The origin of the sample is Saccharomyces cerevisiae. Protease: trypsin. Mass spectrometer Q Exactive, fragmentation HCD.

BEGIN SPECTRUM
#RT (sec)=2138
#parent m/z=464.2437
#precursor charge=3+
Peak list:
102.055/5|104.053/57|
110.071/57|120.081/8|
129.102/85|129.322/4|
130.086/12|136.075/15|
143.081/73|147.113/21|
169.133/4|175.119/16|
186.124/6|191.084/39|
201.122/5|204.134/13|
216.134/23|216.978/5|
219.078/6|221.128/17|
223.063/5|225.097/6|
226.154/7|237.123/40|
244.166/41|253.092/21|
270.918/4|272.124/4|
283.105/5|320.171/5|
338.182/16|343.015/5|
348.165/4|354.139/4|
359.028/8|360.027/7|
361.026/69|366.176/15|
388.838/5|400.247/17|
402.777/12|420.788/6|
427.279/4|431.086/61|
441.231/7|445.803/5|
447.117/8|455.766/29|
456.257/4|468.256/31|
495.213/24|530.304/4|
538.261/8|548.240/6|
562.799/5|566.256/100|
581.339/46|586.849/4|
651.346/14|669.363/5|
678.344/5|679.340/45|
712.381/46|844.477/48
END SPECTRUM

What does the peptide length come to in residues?
The peptide is 12 residues long.

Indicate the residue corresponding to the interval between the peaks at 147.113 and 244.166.
The gap equals 97.053 and corresponds to proline (P), which has a residue mass of 97.053.

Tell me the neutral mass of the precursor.
Mass (neutral) 1389.709 Da, computed as (m/z − 1.00728) × 3.

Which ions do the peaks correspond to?
147.113 (y1), 244.166 (y2), 468.256 (y4), 581.339 (y5), 712.381 (y6), 253.092 (b2), 366.176 (b3), 566.256 (b5), 679.340 (b6), 129.102 (y1-18), 130.086 (y1-17), 226.154 (y2-18), 348.165 (b3-18), 548.240 (b5-18), 225.097 (a2), 338.182 (a3), 538.261 (a5), 651.346 (a6), 201.122 (int LS), 102.055 (imm(E)), 104.053 (imm(M)), 110.071 (imm(H))

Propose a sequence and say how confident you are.
- HDLEALMLSHPK | confident, 99%